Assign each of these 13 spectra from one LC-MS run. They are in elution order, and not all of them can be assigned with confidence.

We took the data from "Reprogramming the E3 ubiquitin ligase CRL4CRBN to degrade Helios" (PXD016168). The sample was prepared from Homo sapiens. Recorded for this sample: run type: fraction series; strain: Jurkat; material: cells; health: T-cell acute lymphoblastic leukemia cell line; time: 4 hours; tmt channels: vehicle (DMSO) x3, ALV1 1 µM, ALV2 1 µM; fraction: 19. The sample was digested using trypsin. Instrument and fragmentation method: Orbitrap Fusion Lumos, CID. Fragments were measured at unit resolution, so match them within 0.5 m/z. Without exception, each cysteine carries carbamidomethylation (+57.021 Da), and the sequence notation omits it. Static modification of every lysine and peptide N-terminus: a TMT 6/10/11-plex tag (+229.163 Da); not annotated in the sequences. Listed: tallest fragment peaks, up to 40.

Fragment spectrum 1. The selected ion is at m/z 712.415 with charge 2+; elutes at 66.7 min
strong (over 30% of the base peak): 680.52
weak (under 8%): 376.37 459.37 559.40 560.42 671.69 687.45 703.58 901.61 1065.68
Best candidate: ESLQTLM[Oxidation]K 90%
Fragment matches: 703.58 = precursor-H2O(2+), 687.45 = b4, 901.61 = b6, 559.40 = b3, 376.37 = y1, 1065.68 = y7

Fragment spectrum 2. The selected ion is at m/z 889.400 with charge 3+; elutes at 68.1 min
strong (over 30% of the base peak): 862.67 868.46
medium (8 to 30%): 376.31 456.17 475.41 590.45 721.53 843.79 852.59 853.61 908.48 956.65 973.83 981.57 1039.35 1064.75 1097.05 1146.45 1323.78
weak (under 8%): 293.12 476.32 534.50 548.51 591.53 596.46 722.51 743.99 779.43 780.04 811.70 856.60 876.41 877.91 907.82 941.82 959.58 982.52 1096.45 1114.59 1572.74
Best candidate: TYEGMM[Oxidation]HSSCQQEMMDVK 65% or TYEGM[Oxidation]MHSSCQQEMMDVK 30%
Fragment matches under the best match: 973.83 = b14(2+), 475.41 = y2, 852.59 = y5, 721.53 = y4, 843.79 = b12(2+), 981.57 = y6, 590.45 = y3, 1039.35 = b15(2+), 1146.45 = b17(2+), 376.31 = y1, 853.61 = y5 13C, 1096.45 = b16(2+), 982.52 = y6 13C, 907.82 = b13(2+), 548.51 = b7(2+), 722.51 = y4 13C

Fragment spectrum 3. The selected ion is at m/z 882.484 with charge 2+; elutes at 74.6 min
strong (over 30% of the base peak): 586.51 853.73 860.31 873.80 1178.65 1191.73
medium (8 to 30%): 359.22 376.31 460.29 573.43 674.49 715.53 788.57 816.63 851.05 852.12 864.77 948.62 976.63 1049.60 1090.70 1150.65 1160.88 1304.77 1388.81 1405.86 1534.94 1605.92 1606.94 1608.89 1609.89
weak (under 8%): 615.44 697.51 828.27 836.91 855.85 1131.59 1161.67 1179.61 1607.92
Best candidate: ETLTNCTEPLK 99%
Fragment matches: 586.51 = y3, 1178.65 = b8, 873.80 = precursor-H2O(2+), 1191.73 = y8, 376.31 = y1, 1388.81 = b10, 1405.86 = y10, 1090.70 = y7, 573.43 = b3, 976.63 = y6, 674.49 = b4, 948.62 = b6, 816.63 = y5, 788.57 = b5, 460.29 = b2, 1304.77 = y9, 715.53 = y4, 1049.60 = b7, 359.22 = b1, 1150.65 = a8, 697.51 = y4-H2O, 1179.61 = b8 13C

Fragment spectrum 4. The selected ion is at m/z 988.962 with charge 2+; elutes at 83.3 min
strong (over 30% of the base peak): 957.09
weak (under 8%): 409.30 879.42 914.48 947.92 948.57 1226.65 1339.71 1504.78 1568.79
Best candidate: SCQAM[Oxidation]FQQINDSFR 90%
Fragment matches: 1568.79 = b11, 409.30 = y3, 1339.71 = b9, 1226.65 = b8

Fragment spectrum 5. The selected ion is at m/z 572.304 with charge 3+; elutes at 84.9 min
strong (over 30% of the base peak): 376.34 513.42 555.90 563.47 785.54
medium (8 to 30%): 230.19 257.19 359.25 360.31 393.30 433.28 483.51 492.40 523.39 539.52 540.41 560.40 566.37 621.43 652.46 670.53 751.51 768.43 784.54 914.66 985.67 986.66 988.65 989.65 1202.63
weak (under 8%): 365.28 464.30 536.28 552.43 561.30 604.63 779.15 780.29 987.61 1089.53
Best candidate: SFFSSCGSLHK 99%
Fragment matches: 376.34 = y1, 513.42 = y2, 785.54 = b5, 566.37 = precursor-H2O(3+), 359.25 = y1-NH3, 393.30 = b5(2+), 257.19 = y2(2+), 670.53 = b10(2+), 1202.63 = b9, 464.30 = b2, 1089.53 = b8, 536.28 = b8-H2O(2+)

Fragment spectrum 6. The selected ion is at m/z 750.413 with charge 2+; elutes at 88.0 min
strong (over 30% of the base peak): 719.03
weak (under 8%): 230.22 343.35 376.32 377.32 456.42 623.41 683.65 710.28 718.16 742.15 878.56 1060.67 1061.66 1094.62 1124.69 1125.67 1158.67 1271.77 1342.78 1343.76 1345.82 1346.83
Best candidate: LLM[Oxidation]NYEDK 90%
Fragment matches: 376.32 = y1, 377.32 = y1 13C, 1124.69 = b7, 343.35 = b1, 456.42 = b2

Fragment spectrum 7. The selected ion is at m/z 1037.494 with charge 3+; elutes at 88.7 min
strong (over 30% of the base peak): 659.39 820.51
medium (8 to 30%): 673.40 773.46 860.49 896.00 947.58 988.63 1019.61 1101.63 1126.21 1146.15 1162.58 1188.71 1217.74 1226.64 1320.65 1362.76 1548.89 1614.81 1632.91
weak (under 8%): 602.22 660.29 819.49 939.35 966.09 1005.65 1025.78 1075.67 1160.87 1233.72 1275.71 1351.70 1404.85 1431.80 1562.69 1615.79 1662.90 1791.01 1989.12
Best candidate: DEQAFPALSSSSVNQSASQSSNPCVQR 99%
Fragment matches: 659.39 = y5, 820.51 = b5, 1101.63 = b8, 1548.89 = b13, 947.58 = y8, 1217.74 = b22-H2O(2+), 1162.58 = y10, 1126.21 = b20(2+), 773.46 = y6, 673.40 = b4, 896.00 = b15(2+), 1226.64 = b22(2+), 988.63 = b7, 1362.76 = b11, 860.49 = y7, 1188.71 = b9, 1146.15 = y22(2+), 1320.65 = y12, 660.29 = y5 13C, 1005.65 = y19(2+), 1404.85 = b25(2+), 1233.72 = y11, 1275.71 = b10, 1791.01 = b15, 1562.69 = y14, 966.09 = b17-H2O(2+), 1662.90 = b14, 1075.67 = y9

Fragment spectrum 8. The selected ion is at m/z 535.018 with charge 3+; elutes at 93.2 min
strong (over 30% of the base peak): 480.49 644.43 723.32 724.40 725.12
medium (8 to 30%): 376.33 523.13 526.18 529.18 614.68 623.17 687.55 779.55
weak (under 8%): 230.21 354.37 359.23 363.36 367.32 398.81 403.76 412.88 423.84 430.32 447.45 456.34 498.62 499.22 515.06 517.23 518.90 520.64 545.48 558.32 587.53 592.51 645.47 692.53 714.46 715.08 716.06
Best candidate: EAVEVLKK 90%
Fragment matches: 623.17 = y7(2+), 614.68 = b7(2+), 376.33 = y1, 587.53 = y6(2+), 430.32 = b2

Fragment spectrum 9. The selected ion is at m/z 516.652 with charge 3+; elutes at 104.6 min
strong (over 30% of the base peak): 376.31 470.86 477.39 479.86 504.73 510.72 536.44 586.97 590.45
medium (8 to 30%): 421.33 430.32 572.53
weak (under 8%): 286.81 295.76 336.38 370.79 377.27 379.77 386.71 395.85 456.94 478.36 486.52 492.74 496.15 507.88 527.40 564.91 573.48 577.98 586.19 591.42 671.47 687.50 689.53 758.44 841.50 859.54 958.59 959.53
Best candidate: GLGETATVLTK 99%
Fragment matches: 586.97 = b10(2+), 470.86 = b8-H2O(2+), 536.44 = b9(2+), 376.31 = y1, 477.39 = y2, 590.45 = y3, 510.72 = precursor-H2O(3+), 479.86 = b8(2+), 572.53 = y3-H2O, 421.33 = b7-H2O(2+), 430.32 = b7(2+), 958.59 = b8, 841.50 = b7-H2O, 859.54 = b7, 758.44 = b6, 591.42 = y3 13C, 377.27 = y1 13C, 478.36 = y2 13C, 527.40 = b9-H2O(2+), 671.47 = y4-H2O, 577.98 = b10-H2O(2+), 295.76 = y3(2+), 689.53 = y4, 573.48 = y3-H2O 13C, 687.50 = b5, 959.53 = b8 13C

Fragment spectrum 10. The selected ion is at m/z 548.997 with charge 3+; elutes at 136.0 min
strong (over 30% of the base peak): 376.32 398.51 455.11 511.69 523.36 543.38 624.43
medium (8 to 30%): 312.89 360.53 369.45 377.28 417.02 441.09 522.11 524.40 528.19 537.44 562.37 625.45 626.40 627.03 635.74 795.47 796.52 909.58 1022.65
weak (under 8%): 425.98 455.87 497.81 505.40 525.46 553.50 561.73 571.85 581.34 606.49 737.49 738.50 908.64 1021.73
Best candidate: HTIVDILTM[Oxidation]K 99%
Fragment matches: 543.38 = precursor-H2O(3+), 511.69 = b7(2+), 455.11 = b6(2+), 624.43 = y3, 523.36 = y2, 376.32 = y1, 398.51 = b5(2+), 312.89 = y3(2+), 524.40 = y2 13C, 369.45 = y4(2+), 635.74 = b9(2+), 417.02 = y5-H2O(2+), 377.28 = y1 13C, 795.47 = b5, 908.64 = b6, 561.73 = b8(2+), 737.49 = y4, 505.40 = y2-H2O, 1021.73 = b7, 425.98 = y5(2+), 606.49 = y3-H2O, 581.34 = b3

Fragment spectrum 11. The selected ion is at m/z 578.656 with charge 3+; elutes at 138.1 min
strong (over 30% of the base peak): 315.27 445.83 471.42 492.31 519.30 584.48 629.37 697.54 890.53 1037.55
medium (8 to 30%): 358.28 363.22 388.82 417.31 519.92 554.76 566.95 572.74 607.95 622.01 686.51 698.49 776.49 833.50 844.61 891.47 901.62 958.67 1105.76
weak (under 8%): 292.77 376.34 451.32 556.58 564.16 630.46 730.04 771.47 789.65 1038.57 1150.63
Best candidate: QLILFGGFHESTR 99%
Fragment matches: 697.54 = b4, 890.53 = y8, 629.37 = y5, 519.30 = y9(2+), 471.42 = b2, 584.48 = b3, 492.31 = y4, 445.83 = y8(2+), 315.27 = y5(2+), 1037.55 = y9, 958.67 = b7, 572.74 = precursor-H2O(3+), 622.01 = b9(2+), 833.50 = y7, 417.31 = y7(2+), 686.51 = b10(2+), 844.61 = b5, 1105.76 = b8, 363.22 = y3, 901.62 = b6, 776.49 = y6, 698.49 = b4 13C, 358.28 = b1, 566.95 = y10-H2O(2+), 388.82 = y6(2+), 891.47 = y8 13C, 451.32 = b6(2+), 556.58 = a3, 1150.63 = y10, 630.46 = y5 13C, 730.04 = b11(2+), 1038.57 = y9 13C, 292.77 = b3(2+), 771.47 = b12-H2O(2+)

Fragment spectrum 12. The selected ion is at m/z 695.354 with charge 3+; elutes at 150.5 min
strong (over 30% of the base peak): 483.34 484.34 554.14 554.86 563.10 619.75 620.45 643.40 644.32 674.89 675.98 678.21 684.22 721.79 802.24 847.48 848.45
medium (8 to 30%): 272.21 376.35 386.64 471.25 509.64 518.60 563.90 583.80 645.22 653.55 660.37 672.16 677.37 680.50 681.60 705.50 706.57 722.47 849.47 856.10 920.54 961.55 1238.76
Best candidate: GAISFSSSSALFGCPNPR 90%
Fragment matches: 619.75 = b11(2+), 554.14 = b10-H2O(2+), 483.34 = y4, 563.10 = b10(2+), 643.40 = y5, 721.79 = b13(2+), 847.48 = y7, 684.22 = b12-H2O(2+), 471.25 = b3, 518.60 = b9-H2O(2+), 705.50 = b5, 681.60 = y13-H2O(2+), 272.21 = y2

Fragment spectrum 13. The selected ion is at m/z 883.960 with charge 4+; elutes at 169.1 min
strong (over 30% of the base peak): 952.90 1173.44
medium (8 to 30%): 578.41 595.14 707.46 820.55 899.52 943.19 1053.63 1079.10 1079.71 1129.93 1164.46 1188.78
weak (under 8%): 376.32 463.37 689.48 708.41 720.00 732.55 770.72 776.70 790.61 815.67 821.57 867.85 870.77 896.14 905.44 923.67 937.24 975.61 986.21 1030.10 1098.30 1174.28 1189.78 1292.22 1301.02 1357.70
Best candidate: NSPM[Oxidation]AQTPPCHLPNIPGVTSPGTLIEDSK 99%
Fragment matches: 952.90 = b15(2+), 1173.44 = b20(2+), 707.46 = y4, 820.55 = y5, 1129.93 = b19(2+), 578.41 = y3, 1188.78 = y9, 595.14 = y9(2+), 1164.46 = b20-H2O(2+) or b20-NH3(2+), 1079.10 = b18(2+), 708.41 = y4 13C, 376.32 = y1, 463.37 = y2, 1189.78 = y9 13C, 821.57 = y5 13C, 815.67 = y14(2+), 689.48 = y4-H2O, 790.61 = b12(2+), 975.61 = b7, 896.14 = b14(2+)